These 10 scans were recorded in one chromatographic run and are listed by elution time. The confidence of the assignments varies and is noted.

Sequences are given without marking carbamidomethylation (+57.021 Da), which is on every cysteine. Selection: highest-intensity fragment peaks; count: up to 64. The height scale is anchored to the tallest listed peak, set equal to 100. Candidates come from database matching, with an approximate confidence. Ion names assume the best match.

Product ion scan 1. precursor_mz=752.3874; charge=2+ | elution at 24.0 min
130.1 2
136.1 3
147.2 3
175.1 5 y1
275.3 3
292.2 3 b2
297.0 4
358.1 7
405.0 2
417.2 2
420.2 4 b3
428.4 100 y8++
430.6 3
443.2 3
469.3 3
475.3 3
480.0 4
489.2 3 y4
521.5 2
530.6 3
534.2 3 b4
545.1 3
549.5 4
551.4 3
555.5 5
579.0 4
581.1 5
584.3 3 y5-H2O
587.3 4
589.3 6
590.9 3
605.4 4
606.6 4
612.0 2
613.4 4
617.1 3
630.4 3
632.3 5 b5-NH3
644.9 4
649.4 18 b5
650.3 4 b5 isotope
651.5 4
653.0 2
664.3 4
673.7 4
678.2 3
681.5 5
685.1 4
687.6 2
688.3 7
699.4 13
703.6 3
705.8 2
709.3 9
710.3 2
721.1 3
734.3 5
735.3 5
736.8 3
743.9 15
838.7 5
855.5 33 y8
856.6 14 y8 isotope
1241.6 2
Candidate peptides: {"YQQNDPGVLASRR": "probable"}
Molecular formula: C63H102N22O21 | Theoretical neutral mass: 1502.7590 Da

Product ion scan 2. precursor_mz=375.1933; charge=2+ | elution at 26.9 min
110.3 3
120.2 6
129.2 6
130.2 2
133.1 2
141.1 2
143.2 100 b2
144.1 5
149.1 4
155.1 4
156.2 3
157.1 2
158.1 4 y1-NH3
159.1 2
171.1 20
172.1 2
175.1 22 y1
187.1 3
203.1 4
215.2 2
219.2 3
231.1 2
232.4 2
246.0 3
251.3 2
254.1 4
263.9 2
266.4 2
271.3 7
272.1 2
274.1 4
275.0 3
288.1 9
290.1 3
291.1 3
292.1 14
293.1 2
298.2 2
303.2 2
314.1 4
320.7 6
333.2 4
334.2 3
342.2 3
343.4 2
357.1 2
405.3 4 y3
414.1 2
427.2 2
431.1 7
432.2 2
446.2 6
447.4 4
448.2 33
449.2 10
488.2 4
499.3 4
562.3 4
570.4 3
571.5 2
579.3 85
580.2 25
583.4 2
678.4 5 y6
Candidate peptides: {"AATTETR": "uncertain"}

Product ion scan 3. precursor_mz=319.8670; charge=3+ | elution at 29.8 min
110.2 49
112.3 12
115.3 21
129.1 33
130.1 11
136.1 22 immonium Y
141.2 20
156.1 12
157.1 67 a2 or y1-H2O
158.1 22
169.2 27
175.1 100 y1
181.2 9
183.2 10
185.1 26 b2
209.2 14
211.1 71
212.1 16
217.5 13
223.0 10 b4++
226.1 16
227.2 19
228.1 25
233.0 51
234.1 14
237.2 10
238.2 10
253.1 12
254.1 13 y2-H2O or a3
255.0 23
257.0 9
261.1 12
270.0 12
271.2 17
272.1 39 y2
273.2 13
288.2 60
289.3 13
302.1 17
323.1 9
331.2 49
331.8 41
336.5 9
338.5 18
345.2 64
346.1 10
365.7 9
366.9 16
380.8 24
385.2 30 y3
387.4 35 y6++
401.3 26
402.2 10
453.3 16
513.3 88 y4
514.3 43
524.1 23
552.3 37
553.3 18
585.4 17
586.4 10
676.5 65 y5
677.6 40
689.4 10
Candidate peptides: {"LAPYKLPR": "probable"}
Molecular formula: C46H76N12O10 | Theoretical neutral mass: 956.5807 Da

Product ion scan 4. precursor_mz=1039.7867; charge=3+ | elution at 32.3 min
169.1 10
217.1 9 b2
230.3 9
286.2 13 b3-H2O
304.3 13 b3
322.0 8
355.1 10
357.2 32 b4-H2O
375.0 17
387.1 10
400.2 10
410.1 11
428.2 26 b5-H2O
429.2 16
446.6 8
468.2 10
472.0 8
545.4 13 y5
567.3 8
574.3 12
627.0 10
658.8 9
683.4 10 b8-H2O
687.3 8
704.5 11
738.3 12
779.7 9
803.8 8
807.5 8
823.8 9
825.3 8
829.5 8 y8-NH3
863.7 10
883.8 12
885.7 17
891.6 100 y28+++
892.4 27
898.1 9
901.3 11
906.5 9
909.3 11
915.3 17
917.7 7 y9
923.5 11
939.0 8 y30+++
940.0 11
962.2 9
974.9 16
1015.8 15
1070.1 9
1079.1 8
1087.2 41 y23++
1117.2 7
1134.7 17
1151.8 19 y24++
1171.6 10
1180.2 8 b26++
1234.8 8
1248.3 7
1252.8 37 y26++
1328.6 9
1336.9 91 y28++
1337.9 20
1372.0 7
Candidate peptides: {"SESAAPASDEPGSSSSDQHAGSASASITEPGSR": "probable"}
Molecular formula: C122H193N39O57 | Theoretical neutral mass: 3116.3403 Da

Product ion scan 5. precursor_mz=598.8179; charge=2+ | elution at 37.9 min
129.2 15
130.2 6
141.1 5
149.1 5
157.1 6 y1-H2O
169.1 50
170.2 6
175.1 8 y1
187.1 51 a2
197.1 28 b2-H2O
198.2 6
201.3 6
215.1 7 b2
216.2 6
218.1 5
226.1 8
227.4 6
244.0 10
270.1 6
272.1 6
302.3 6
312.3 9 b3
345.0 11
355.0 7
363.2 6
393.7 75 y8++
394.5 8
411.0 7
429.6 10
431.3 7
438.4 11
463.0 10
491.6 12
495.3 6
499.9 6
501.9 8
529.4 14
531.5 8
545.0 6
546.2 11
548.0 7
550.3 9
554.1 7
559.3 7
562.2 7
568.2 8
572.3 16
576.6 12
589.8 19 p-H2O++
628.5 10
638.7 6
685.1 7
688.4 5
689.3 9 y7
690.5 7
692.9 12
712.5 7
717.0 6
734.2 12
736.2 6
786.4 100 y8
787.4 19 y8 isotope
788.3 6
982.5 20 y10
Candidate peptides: {"TLPVPADGEAAR": "favoured"}

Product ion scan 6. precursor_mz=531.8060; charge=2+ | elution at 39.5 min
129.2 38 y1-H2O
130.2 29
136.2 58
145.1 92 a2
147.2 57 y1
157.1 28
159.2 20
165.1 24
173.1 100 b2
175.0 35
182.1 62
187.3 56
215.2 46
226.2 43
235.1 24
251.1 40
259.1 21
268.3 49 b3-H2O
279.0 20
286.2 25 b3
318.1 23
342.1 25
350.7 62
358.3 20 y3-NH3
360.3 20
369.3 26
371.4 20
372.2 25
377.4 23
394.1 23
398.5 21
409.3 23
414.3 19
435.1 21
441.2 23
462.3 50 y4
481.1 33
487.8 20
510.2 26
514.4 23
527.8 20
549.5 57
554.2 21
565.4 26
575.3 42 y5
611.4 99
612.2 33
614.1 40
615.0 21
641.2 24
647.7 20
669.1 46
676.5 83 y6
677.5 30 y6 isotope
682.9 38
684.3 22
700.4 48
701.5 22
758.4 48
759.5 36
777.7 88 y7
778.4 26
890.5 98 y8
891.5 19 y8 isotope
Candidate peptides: {"ATLTTISVEK": "probable"}
Molecular formula: C46H83N11O17 | Theoretical neutral mass: 1061.5968 Da

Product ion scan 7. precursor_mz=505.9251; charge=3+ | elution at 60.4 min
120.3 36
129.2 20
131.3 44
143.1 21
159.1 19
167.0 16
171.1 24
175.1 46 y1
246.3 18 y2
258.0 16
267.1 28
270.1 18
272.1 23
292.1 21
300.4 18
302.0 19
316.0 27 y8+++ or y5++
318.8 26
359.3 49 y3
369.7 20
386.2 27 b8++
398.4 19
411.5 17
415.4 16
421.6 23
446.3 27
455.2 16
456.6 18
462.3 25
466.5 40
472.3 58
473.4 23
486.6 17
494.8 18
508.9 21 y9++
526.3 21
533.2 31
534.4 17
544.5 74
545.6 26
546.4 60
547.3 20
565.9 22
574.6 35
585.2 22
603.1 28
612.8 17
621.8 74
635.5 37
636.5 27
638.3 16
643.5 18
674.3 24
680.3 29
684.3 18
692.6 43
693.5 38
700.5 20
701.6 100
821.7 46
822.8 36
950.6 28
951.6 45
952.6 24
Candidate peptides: {"[+42.0106]-MSAAPASLDDRLAR": "uncertain"}

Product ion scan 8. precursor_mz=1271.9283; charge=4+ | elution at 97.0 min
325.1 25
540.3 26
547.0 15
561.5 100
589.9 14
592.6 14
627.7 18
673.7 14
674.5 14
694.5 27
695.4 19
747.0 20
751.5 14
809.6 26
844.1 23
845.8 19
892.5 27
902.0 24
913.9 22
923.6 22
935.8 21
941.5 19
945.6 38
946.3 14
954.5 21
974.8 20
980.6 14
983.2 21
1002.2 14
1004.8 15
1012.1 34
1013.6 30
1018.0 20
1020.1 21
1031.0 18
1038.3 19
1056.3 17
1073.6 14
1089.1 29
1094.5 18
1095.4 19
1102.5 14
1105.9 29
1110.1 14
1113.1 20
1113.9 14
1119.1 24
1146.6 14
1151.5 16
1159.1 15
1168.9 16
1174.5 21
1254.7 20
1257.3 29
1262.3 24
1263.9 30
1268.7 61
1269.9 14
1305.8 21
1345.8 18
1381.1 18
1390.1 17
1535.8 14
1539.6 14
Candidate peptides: no confident match

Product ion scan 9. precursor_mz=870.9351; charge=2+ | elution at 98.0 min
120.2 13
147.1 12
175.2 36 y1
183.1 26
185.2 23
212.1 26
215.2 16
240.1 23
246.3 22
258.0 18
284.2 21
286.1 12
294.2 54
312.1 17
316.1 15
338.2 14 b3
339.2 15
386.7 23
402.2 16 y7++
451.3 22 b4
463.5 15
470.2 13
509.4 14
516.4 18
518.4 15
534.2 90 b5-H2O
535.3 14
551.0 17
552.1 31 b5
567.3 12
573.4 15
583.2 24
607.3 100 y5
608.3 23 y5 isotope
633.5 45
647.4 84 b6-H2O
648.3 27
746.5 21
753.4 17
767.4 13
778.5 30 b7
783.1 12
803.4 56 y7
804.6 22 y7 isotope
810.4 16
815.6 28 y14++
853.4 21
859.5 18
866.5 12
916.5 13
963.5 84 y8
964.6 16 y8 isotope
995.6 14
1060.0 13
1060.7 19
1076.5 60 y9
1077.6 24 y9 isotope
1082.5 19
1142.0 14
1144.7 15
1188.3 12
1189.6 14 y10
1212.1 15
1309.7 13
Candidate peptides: {"[-17.0265]-QEPITILCPVPGYDR": "secure"}
Molecular formula: C78H121N19O24S | Theoretical neutral mass: 1739.8553 Da

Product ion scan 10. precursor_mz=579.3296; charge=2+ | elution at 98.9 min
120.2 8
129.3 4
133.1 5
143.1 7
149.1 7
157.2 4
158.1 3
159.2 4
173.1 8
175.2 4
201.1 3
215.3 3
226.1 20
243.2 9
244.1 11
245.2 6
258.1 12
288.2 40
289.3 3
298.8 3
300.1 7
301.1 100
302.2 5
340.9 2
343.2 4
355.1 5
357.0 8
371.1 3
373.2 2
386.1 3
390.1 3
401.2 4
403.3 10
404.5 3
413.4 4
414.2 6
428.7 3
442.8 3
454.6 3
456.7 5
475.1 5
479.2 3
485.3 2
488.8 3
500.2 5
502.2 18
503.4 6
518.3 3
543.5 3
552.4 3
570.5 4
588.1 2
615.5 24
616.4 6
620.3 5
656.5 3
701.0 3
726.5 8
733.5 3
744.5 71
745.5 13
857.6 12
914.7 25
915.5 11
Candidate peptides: no reliable match

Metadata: organism=Methylorubrum extorquens PA1. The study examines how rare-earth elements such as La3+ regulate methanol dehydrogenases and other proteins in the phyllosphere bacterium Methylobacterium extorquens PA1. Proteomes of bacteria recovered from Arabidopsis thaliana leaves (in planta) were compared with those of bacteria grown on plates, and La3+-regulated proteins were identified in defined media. Conditions of this sample: strain: PA1; material: bacterial cells. For digestion, trypsin was used. Acquisition: HCD on Orbitrap Fusion. The fragment scans are low resolution (about ±0.5 m/z).